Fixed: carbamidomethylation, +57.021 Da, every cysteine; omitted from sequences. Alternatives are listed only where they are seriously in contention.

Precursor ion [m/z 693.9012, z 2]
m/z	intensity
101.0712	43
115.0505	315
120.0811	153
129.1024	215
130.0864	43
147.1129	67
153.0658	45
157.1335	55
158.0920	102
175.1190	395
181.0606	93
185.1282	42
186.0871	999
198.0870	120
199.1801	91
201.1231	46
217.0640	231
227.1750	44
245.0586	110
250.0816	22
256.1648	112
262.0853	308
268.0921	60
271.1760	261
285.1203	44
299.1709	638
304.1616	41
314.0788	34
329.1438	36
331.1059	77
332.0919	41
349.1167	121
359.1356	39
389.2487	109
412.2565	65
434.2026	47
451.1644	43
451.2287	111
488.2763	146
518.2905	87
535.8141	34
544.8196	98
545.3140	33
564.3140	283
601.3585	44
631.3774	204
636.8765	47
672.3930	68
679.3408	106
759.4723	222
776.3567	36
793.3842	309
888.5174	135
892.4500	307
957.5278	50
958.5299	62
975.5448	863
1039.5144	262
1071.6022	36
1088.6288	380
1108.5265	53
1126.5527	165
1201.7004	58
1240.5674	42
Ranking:
- [Carbamyl]-AALISEKLETLR | 99%
PTMs: carbamylation on the N-terminus | Molecular formula: C60H107N17O20 | Precursor mass error: +0.0 ppm | Residues whose order the peaks leave open: T10-L11
Peak annotations: y1 = 175.1190; y3 = 389.2487; y4 = 518.2905; y5 = 631.3774; y6 = 759.4723; y7 = 888.5174; y8 = 975.5448; y8^2+ = 488.2763; y9 = 1088.6288; y9^2+ = 544.8196; y10 = 1201.7004; y10^2+ = 601.3585; y11^2+ = 636.8765; b1 = 115.0505; b2 = 186.0871; b3 = 299.1709; b4 = 412.2565; y8-H2O = 957.5278; y8-NH3 = 958.5299; y9-NH3 = 1071.6022; y9-H2O^2+ = 535.8141; a2 = 158.0920; a3 = 271.1760; int. AL-CO = 157.1335; int. AL = 185.1282; int. LI-CO = 199.1801; int. IS = 201.1231; int. LI = 227.1750

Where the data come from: The sample is from Homo sapiens. Recorded for this sample: material: lung tissue; clinical group: lung squamous cell carcinoma tumor; method: label-free LC-MS/MS, Q Exactive, basic reversed-phase fractionation; fraction: bRPLC fraction 11. Frag. method: HCD.